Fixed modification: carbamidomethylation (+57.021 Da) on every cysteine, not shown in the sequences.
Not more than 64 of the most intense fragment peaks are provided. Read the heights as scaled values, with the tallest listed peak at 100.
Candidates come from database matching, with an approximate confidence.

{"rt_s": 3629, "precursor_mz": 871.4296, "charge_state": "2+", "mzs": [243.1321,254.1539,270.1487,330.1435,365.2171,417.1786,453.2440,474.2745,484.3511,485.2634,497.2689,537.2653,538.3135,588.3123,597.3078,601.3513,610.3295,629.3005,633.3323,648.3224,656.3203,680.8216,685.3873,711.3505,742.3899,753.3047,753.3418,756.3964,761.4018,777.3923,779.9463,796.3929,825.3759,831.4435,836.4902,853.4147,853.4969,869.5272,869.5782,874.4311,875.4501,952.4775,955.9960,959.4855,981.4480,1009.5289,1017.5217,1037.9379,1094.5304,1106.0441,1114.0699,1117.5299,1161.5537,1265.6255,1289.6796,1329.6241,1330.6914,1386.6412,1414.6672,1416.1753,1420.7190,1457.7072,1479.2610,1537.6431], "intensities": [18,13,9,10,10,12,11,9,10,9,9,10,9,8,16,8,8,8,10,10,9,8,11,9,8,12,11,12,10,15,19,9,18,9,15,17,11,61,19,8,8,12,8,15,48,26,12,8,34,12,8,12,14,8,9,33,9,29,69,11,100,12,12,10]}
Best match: ELIEYLEVSEQDFK
Chance of being right: 99%
Runners-up: none in contention
Chemical formula: C79H120N16O28
Calculated mass: 1740.8458 Da
Mass error: -0.7 ppm
Backbone bonds with an ion: 7 of 13
Precursor neutral mass: 1740.845 Da
Order not fixed by the main ion series: E1-L2, E7-V8, S9-E10, Q11-K14
Ions assigned:
| m/z | ion |
|---|---|
| 243.1321 | b2 |
| 485.2634 | b4 |
| 537.2653 | y4 |
| 629.3005 | y10++ |
| 648.3224 | b5 |
| 753.3418 | y6 |
| 761.4018 | b6 |
| 981.4480 | y8 |
| 1094.5304 | y9 |
| 1386.6412 | y11 |

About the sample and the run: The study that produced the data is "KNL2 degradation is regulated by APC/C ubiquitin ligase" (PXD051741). Material from Arabidopsis thaliana was analysed. Proteins were proteolysed with trypsin. Which instrument? maXis.